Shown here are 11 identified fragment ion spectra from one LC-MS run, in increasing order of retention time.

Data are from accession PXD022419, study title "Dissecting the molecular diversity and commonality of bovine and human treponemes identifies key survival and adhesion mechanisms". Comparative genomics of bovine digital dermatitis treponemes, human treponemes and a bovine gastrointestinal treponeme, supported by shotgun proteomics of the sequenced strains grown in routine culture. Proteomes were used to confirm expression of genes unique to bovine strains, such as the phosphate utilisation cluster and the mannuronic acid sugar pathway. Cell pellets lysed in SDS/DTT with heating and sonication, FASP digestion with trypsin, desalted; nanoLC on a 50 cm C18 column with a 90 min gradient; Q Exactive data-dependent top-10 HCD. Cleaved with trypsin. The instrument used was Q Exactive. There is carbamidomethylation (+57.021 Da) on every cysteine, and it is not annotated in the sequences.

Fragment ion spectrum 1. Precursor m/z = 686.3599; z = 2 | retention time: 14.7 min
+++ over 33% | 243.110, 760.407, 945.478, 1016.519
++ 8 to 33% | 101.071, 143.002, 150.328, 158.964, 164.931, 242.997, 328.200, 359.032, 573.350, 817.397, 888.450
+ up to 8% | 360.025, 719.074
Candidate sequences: {"AGNLAGQGGNAGTRK": "90%"}
Ion assignments: 101.071 a2+ | 243.110 b3+ | 760.407 y8+ | 888.450 y9+ | 945.478 y10+ | 1016.519 y11+

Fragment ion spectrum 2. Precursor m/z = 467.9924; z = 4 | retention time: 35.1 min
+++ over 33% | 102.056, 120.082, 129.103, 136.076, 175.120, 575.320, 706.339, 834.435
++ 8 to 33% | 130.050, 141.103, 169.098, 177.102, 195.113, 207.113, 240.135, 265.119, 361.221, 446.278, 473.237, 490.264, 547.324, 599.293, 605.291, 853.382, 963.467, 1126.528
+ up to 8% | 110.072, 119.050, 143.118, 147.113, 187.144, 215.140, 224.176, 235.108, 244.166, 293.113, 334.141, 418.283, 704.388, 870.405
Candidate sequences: {"KLGFEPAYEKTDESVR": "99%"}
Ion assignments: 102.056 Imm-E | 120.082 Imm-F | 136.076 Imm-Y | 141.103 b3-H2O++ | 169.098 internal-PA | 175.120 y1+ | 207.113 internal-AY-CO | 224.176 b2-H2O+ | 235.108 internal-AY | 265.119 internal-YE-CO | 293.113 internal-YE | 334.141 internal-GFE | 361.221 y3+ | 418.283 a4+ | 446.278 b4+ | 473.237 y4-NH3+ | 490.264 y4+ | 547.324 a5+ | 575.320 b5+ | 599.293 y10++ | 605.291 y5+ | 706.339 y6+ | 834.435 y7+

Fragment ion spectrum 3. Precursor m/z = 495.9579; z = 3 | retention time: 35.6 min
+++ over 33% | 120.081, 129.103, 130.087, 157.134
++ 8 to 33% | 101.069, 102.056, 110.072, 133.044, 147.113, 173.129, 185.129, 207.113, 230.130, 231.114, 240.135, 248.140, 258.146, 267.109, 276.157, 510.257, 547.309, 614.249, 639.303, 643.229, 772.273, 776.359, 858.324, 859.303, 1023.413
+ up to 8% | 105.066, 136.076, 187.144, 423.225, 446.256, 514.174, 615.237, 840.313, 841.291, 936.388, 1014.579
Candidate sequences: {"LTEKPVTAVTGLEK": "90%"}
Ion assignments: 102.056 Imm-E | 129.103 y1-H2O+ | 130.087 y1-NH3+ | 147.113 y1+ | 187.144 a2+ | 258.146 y2-H2O+ | 276.157 y2+ | 446.256 y4+ | 547.309 y5+ | 1014.579 y10+
Probably mixed in: AIQFSCHESFEK, charge 3, m/z 494.90; its peaks: 185.129 b2+ | 423.225 y3+ | 510.257 y4+ | 639.303 y5+ | 776.359 y6+ | 936.388 y7+ | 1023.413 y8+

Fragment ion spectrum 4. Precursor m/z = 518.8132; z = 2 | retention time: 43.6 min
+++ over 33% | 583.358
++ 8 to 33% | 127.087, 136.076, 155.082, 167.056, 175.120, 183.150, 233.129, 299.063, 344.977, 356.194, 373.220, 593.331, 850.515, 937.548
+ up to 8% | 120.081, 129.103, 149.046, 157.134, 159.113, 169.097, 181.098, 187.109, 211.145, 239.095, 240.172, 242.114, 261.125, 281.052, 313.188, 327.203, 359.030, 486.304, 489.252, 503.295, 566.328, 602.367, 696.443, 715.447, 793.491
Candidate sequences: {"VSGPIPLPTR": "99%"}
Ion assignments: 127.087 internal-GP-CO | 155.082 internal-GP | 159.113 a2+ | 169.097 b2-H2O+ | 175.120 y1+ | 183.150 internal-PI-CO | 187.109 b2+ | 211.145 internal-PI | 242.114 internal-SGP | 356.194 y3-NH3+ | 373.220 y3+ | 486.304 y4+ | 566.328 y5-NH3+ | 583.358 y5+ | 696.443 y6+ | 793.491 y7+ | 850.515 y8+ | 937.548 y9+

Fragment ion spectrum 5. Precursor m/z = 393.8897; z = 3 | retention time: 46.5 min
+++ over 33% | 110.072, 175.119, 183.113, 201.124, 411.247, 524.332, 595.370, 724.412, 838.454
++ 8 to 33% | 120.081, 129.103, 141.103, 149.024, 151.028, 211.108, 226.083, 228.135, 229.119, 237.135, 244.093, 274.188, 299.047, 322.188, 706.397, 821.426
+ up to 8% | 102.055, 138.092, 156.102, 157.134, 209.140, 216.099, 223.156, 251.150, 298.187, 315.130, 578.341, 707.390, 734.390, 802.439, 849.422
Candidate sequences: {"LDLNEALHVR": "99%"}
Ion assignments: 102.055 Imm-E | 110.072 Imm-H | 175.119 y1+ | 201.124 a2+ | 209.140 internal-HV-CO | 211.108 b2-H2O+ | 216.099 internal-NE-CO | 223.156 internal-LH-CO | 226.083 internal-NE-H2O | 228.135 internal-LN | 229.119 b2+ | 237.135 internal-HV | 244.093 internal-NE | 251.150 internal-LH | 274.188 y2+ | 298.187 y5++ | 315.130 internal-NEA | 322.188 internal-ALH | 411.247 y3+ | 524.332 y4+ | 578.341 y5-NH3+ | 595.370 y5+ | 706.397 y6-H2O+ | 707.390 y6-NH3+ | 724.412 y6+ | 821.426 y7-NH3+ | 838.454 y7+

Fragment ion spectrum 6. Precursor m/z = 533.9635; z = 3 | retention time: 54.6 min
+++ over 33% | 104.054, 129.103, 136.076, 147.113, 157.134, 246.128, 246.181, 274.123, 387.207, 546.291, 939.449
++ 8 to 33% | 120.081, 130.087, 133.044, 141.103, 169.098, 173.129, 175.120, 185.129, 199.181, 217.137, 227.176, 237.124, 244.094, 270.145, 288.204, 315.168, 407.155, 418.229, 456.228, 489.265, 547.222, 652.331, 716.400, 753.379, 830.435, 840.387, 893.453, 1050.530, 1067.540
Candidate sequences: {"ILGQSSLANGIEEIR": "90%"}
Ion assignments: 175.120 y1+ | 199.181 a2+ | 227.176 b2+ | 288.204 y2+ | 546.291 y4+ | 716.400 y6+ | 830.435 y7+
Probably mixed in: CILCMPATYAGDVK, charge 3, m/z 533.59; its peaks: 147.113 y1+ | 246.181 y2+ | 274.123 b2+ | 387.207 b3+ | 418.229 y4+ | 489.265 y5+ | 652.331 y6+ | 753.379 y7+

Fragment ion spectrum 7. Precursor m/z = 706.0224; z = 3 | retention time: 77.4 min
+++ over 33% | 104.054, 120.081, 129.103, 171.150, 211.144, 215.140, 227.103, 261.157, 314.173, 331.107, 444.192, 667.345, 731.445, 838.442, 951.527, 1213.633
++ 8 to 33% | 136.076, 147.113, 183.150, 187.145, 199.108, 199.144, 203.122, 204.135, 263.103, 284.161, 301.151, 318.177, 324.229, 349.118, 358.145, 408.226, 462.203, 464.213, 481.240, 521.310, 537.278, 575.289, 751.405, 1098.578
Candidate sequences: {"CSTIIPEMVGFTISVYNGK": "90%"}
Ion assignments: 104.054 Imm-M | 120.081 Imm-F | 129.103 y1-H2O+ | 136.076 Imm-Y | 147.113 y1+ | 204.135 y2+ | 301.151 y3-NH3+ | 318.177 y3+ | 324.229 internal-IIP | 331.107 b3-H2O+ | 349.118 b3+ | 358.145 internal-PEM | 444.192 b4-H2O+ | 462.203 b4+ | 464.213 y4-NH3+ | 481.240 y4+ | 575.289 b5+ | 667.345 y6+
Probably mixed in: VVDFLSTLFQSR, charge 2, m/z 706.39; its peaks: 199.144 b2+ | 314.173 b3+ | 537.278 y4+ | 838.442 y7+ | 951.527 y8+

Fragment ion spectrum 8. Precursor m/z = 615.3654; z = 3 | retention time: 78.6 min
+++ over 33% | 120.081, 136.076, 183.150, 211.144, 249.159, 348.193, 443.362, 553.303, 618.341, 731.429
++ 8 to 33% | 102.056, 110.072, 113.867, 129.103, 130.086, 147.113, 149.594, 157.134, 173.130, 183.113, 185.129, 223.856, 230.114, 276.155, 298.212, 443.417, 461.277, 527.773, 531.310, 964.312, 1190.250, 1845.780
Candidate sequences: {"LYALILSEPLISAAIEK": "90%"}
Ion assignments: 102.056 Imm-E | 129.103 y1-H2O+ | 130.086 y1-NH3+ | 136.076 Imm-Y | 147.113 y1+ | 230.114 internal-SAA | 249.159 a2+ | 276.155 y2+ | 298.212 internal-ALI | 348.193 b3+ | 461.277 b4+ | 531.310 y5+ | 618.341 y6+ | 731.429 y7+

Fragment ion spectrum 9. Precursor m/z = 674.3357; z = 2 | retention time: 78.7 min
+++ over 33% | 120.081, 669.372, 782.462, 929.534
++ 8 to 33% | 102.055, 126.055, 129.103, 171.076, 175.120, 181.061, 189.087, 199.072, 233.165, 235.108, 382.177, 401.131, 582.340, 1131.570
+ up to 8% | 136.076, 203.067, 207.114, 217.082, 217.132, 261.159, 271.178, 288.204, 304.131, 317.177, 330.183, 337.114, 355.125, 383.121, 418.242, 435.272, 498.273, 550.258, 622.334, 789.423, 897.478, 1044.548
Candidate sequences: {"ESSDFISFFLR": "99%"}
Ion assignments: 102.055 a1+ | 120.081 Imm-F | 175.120 y1+ | 189.087 a2+ | 199.072 b2-H2O+ | 203.067 internal-SD | 207.114 internal-SF-CO | 217.082 b2+ | 233.165 internal-FI-CO | 235.108 internal-SF | 261.159 internal-FI | 271.178 y2-NH3+ | 288.204 y2+ | 382.177 internal-SFF | 401.131 b4-H2O+ | 418.242 y3-NH3+ | 435.272 y3+ | 582.340 y4+ | 669.372 y5+ | 782.462 y6+ | 929.534 y7+ | 1044.548 y8+

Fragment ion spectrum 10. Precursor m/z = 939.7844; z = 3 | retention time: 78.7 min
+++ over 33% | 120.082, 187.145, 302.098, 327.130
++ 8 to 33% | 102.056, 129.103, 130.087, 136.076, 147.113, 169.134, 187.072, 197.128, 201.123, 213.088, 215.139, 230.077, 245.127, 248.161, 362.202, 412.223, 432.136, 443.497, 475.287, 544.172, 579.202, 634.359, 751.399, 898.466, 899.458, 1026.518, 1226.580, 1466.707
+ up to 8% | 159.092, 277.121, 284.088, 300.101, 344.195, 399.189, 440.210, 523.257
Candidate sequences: {"TISDNDFPVFSEPDNIQFFEINTK": "90%"}
Ion assignments: 102.056 Imm-E | 120.082 Imm-F | 129.103 y1-H2O+ | 130.087 y1-NH3+ | 147.113 y1+ | 187.145 a2+ | 197.128 b2-H2O+ | 201.123 internal-IS | 213.088 internal-PD | 215.139 b2+ | 230.077 internal-DN | 245.127 internal-FP | 248.161 y2+ | 277.121 internal-FE | 327.130 internal-PDN | 344.195 y3-H2O+ | 362.202 y3+ | 399.189 b4-H2O+ | 432.136 internal-SDND | 475.287 y4+ | 751.399 y6+ | 898.466 y7+ | 1026.518 y8+

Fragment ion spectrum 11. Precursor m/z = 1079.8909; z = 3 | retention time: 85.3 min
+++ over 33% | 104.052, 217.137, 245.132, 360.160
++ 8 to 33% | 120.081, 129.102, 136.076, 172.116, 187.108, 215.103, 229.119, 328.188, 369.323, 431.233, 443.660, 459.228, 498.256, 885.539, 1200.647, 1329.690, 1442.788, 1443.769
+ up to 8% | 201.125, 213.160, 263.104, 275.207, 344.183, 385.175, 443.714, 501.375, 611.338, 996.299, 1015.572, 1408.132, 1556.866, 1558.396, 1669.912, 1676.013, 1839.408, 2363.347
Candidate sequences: {"MLDVISSYSDEVTELLLEGEEPSAELIKK": "90%"}
Ion assignments: 104.052 Imm-M | 129.102 y1-H2O+ | 136.076 Imm-Y | 187.108 internal-DV-CO | 201.125 internal-IS | 213.160 internal-VI | 215.103 internal-DV | 217.137 a2+ | 229.119 internal-LD | 245.132 b2+ | 275.207 y2+ | 328.188 internal-LDV | 344.183 internal-TEL | 360.160 b3+ | 431.233 a4+ | 459.228 b4+ | 498.256 internal-PSAEL | 501.375 y4+ | 611.338 internal-PSAELI | 885.539 y8+ | 1200.647 y11+ | 1329.690 y12+ | 1442.788 y13+